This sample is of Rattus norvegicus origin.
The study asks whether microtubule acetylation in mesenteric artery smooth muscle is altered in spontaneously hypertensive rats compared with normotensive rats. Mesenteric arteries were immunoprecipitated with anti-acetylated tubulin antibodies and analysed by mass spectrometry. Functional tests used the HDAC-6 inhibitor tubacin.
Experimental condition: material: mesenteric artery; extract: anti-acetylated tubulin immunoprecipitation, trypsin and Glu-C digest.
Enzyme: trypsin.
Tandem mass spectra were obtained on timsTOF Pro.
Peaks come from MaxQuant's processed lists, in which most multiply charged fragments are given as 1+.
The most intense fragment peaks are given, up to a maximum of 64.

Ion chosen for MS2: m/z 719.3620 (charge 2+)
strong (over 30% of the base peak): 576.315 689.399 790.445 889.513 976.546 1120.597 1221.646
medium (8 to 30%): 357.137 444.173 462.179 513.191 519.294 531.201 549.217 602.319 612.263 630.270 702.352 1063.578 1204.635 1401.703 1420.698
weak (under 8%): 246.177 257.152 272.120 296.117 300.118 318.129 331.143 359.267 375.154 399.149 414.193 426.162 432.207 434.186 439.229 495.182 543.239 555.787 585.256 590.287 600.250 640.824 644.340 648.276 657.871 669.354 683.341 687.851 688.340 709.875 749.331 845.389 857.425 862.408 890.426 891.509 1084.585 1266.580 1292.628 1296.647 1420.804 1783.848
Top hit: DTTGSSVTLGC[+57.0215]LVK (very high, 99%)
Mods: carbamidomethylation on C11 | Calculated monoisotopic mass: 1436.7181 Da | Matched intensity: 71% | Peptide ends: one end was not made by the enzyme
Fragment ions: 246.177 = y2; 359.267 = y3; 519.294 = y4; 576.315 = y5; 689.399 = y6; 790.445 = y7; 889.513 = y8; 976.546 = y9; 1063.578 = y10; 1120.597 = y11; 1221.646 = y12; 318.129 = b3; 375.154 = b4; 462.179 = b5; 549.217 = b6; 648.276 = b7; 749.331 = b8; 862.408 = b9; 602.319 = y12-18^2; 300.118 = b3-18; 357.137 = b4-18; 444.173 = b5-18; 531.201 = b6-18; 630.270 = b7-18; 434.186 = a5; 331.143 = internal LGC[+57.0215]